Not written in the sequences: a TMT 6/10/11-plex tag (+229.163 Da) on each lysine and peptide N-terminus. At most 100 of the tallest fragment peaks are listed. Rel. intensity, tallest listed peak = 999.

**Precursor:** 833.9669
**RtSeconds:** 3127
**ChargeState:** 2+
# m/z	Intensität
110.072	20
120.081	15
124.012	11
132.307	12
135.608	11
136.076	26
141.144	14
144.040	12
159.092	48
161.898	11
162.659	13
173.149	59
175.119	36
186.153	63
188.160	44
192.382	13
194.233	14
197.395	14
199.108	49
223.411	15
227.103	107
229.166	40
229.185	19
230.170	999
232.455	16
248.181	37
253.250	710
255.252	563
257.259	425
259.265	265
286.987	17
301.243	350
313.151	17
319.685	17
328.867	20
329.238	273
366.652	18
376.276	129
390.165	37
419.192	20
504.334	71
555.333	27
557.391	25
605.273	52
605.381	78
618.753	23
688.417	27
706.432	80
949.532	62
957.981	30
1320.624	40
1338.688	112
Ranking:
* VPEYGWTTQK: 99%
Modifications: only the fixed ones
Molecular formula: C72[13C]8H121N15[15N]2O21
Monoisotopic mass: 1665.9132 Da
Precursor mass error: +3.6 ppm
Bond coverage: 7 of 9
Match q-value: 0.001
Observed mass: 1665.919 Da
What each peak is: 376.276 (y1) | 504.334 (y2) | 605.381 (y3) | 706.432 (y4) | 949.532 (y6) | 1338.688 (y9) | 329.238 (b1) | 555.333 (b3) | 688.417 (y4-H2O) | 301.243 (a1) | 390.165 (int(PEY)) | 136.076 (imm(Y)) | 159.092 (imm(W)) | 230.170 (tag ion)

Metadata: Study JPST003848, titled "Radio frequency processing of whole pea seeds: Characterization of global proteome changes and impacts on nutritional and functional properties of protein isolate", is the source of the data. The sample was prepared from Lathyrus oleraceus subsp. oleraceus. Experimental condition: material: seed protein isolate. Protease: trypsin. Instrument | Q Exactive.